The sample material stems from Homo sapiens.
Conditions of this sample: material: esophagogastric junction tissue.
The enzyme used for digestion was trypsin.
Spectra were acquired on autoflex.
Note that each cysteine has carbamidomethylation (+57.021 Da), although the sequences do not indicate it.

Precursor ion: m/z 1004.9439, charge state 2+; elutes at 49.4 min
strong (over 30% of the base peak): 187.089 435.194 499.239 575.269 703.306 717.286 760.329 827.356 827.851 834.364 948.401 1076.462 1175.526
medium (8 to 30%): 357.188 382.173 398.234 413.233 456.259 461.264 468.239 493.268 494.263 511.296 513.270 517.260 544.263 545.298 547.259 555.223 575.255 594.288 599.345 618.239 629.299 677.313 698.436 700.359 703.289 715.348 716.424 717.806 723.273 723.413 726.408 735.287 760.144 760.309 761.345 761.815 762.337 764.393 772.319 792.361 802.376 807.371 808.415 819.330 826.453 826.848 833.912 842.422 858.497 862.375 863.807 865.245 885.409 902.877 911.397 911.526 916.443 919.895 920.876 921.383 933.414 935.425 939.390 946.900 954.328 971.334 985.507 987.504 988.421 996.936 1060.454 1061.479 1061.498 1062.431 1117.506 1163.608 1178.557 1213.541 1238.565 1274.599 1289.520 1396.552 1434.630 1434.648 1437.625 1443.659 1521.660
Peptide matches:
- GLWMSCVVQSTGHMQCK [0.99]
Theoretical neutral mass: 2007.8787 Da
Explained intensity: 35%
Bonds covered: 12 of 16
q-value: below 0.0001
Order not shown by the fragments: G1-L2, S10-T11, Q15-K17
Identified fragments: 435.194 = y3, 703.306 = y5, 760.329 = y6, 948.401 = y8, 1076.462 = y9, 1175.526 = y10, 1274.599 = y11, 1434.630 = y12, 717.806 = y12 2+, 1521.660 = y13, 761.345 = y13 2+, 826.848 = y14 2+, 919.895 = y15 2+, 357.188 = b3, 575.269 = b5, 735.287 = b6, 834.364 = b7, 933.414 = b8, 1061.498 = b9, 1443.659 = b13, 629.299 = y11-NH3 2+, 911.397 = y15-NH3 2+, 717.286 = b6-H2O